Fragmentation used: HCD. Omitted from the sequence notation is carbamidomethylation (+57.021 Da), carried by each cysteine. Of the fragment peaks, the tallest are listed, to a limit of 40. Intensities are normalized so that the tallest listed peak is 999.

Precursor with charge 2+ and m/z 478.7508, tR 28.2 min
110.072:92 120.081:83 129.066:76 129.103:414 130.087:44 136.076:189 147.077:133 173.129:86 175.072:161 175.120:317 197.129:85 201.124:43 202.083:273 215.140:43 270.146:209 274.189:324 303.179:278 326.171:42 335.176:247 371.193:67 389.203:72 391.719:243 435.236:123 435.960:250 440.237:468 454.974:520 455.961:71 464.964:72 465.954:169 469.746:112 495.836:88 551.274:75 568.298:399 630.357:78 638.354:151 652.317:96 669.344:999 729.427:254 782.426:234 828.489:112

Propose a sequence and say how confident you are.
SSLTQHQR (confident, 99%)

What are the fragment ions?
y1	175.120
y2	303.179
y3	440.237
y4	568.298
y5	669.344
y5++	335.176
y6	782.426
y6++	391.719
y7++	435.236
b2	175.072
b4	389.203
y4-NH3	551.274
y5-NH3	652.317
y5-H2O++	326.171
b3-H2O	270.146
b4-H2O	371.193
a2	147.077
precursor-H2O++	469.746
int(SL-CO)	173.129
int(LT-H2O)	197.129
int(SL)	201.124
int(LT)	215.140
imm. H	110.072

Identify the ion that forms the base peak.
It is y5 at m/z 669.344: the last 5 residues (TQHQR), charge 1+.

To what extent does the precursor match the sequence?
Computed m/z 478.7490, giving +3.7 ppm error.